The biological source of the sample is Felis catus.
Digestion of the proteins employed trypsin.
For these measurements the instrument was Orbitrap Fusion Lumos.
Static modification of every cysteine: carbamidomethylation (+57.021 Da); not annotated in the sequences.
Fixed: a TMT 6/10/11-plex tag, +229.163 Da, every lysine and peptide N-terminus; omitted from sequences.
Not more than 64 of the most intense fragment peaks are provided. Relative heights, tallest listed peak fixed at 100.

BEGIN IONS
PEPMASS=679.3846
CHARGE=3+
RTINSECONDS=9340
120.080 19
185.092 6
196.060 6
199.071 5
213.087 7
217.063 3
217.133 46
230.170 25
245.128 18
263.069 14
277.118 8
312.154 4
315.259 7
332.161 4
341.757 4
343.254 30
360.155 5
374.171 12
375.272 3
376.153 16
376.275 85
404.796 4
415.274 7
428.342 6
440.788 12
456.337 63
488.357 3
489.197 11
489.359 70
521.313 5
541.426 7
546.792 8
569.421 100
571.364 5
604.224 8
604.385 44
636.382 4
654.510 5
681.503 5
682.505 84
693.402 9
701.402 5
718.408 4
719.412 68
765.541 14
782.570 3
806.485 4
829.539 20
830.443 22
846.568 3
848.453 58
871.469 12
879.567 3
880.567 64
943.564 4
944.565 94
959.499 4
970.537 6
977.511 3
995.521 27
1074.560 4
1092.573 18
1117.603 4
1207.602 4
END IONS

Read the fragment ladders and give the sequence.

The precursor has m/z 679.3846 and charge 3+, which gives a neutral mass of 2035.132 Da.

Take water plus a proton (19.018) as the start and read the y series from the C-terminus:
y1 376.275: +357.257 = K(+229.16)
y2 489.359: +113.084 = L/I
y3 604.385: +115.026 = D
y4 719.412: +115.027 = D
y5 848.453: +129.041 = E
y6 995.521: +147.068 = F
y7 1092.573: +97.052 = P
y8 1207.602: +115.029 = D
Taking the last y ion from MH+ leaves 828.54 = residues left unassigned

Reading the b ions from the N-terminus, with a proton (1.007) as the start:
b1 343.254: +342.247 = L/I with the terminal +229.16
b2 456.337: +113.083 = L/I
b3 569.421: +113.084 = L/I
b4 682.505: +113.084 = L/I
b5 829.539: +147.034 = M(+15.99)
b6 944.565: +115.026 = D

Answer: the peptide is LIILM(+15.99)DPFEDDLK, with calculated mass 2035.132 Da. The masses do not tell L from I, so that choice is not read from the ladders.

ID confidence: 0.99
Peak assignments: b3 = 569.421, b6 = 944.565, y1 = 376.275, b4 = 682.505, y2 = 489.359, y4 = 719.412, b6-CH4SO = 880.567, b2 = 456.337, y5 = 848.453, internal-PF-CO = 217.133, y3 = 604.385, b1 = 343.254, y6 = 995.521, tag ion = 230.170, y5-H2O = 830.443, b5 = 829.539, F immonium = 120.080, internal-PF = 245.128, y7 = 1092.573, internal-LM(+15.99)D = 376.153, internal-M(+15.99)D = 263.069, b5-CH4SO = 765.541, internal-PFE = 374.171, internal-DPFE = 489.197, internal-PFEDD = 604.224, y7++ = 546.792, internal-FE = 277.118, a3 = 541.426, a1 = 315.259, internal-DP = 213.087, a2 = 428.342, internal-DP-CO = 185.092, a4 = 654.510, y4-H2O = 701.402, internal-DPF = 360.155, y8 = 1207.602, y7-H2O = 1074.560, y6-H2O = 977.511
Likely also present: DLLGQDVFLIGPPGPLR, charge 3, m/z 679.40; its peaks: b3 = 571.364, y6 = 636.382, y7 = 693.402, y8 = 806.485, b6 = 871.469, b7 = 970.537, b8 = 1117.603